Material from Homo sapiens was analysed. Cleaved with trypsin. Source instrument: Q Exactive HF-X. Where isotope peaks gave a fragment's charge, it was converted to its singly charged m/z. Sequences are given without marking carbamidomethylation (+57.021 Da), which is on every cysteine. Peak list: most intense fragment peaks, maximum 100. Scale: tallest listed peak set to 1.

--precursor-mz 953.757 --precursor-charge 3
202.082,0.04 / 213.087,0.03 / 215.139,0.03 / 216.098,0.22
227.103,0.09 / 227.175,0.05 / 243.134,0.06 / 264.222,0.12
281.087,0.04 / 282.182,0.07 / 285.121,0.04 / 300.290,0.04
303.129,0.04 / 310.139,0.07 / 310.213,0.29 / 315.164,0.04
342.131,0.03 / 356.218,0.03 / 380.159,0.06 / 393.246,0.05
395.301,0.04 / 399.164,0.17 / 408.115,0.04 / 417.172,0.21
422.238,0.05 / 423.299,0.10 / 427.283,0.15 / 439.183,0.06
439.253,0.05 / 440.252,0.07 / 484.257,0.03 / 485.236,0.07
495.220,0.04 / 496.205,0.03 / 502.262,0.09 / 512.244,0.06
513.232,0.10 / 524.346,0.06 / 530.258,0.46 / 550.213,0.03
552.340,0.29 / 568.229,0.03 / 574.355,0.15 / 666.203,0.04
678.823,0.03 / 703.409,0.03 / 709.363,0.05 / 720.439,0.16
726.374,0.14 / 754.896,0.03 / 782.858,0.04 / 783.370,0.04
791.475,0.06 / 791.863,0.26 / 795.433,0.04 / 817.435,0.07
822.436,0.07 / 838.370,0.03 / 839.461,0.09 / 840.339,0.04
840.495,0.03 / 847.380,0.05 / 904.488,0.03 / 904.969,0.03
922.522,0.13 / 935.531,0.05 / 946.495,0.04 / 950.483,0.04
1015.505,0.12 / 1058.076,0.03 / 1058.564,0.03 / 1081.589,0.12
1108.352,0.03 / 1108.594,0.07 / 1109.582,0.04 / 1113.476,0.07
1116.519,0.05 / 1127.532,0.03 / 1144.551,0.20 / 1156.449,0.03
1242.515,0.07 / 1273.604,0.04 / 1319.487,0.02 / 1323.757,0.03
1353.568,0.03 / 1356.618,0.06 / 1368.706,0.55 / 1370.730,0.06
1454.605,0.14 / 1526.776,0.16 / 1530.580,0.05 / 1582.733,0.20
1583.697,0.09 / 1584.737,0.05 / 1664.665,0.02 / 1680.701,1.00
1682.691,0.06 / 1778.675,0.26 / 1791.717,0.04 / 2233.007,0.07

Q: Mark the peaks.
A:
264.222 y2 +IK(+4)
427.283 y3 +Y
574.355 y4 +F
703.409 y5 +E
817.435 y6 +N
946.495 y7 +E
1113.476 y8 +S(ph)
1242.515 y9 +E
1778.675 y13
216.098 b2 +NT
303.129 b3 +S
417.172 b4 +N
530.258 b5 +I
726.374 b7 +PV
839.461 b8 +I
1081.589 b10 +LE
1015.505 y8-98
1144.551 y9-98
1273.604 y10-98
1353.568 y10-18
1454.605 y11-98
1680.701 y13-98
1116.519 y18-98^2
285.121 b3-18
399.164 b4-18
512.244 b5-18
513.232 b5-17
709.363 b7-17
822.436 b8-17
935.531 b9-17
502.262 a5
202.082 int(SN)
215.139 int(LE-28)
227.103 int(EP)
227.175 int(IL)
243.134 int(LE)
310.213 int(IPV)
315.164 int(SNI)
356.218 int(ILE)
408.115 int(PET(ph))
423.299 int(IPVI)
552.340 int(PVILE)
666.203 int(PET(ph)EE)

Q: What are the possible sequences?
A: {"NTSNIPVILEPET(ph)EES(ph)ENEFYIK(+4)": "99%"}

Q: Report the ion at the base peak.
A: m/z 1680.701 is assigned as y13-98, that is, the last 13 residues (PETEESENEFYIK), charge 1+ after loss of phosphoric acid.

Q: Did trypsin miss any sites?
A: No site was missed.

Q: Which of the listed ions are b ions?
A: b2, b3, b4, b5, b7, b8 and b10.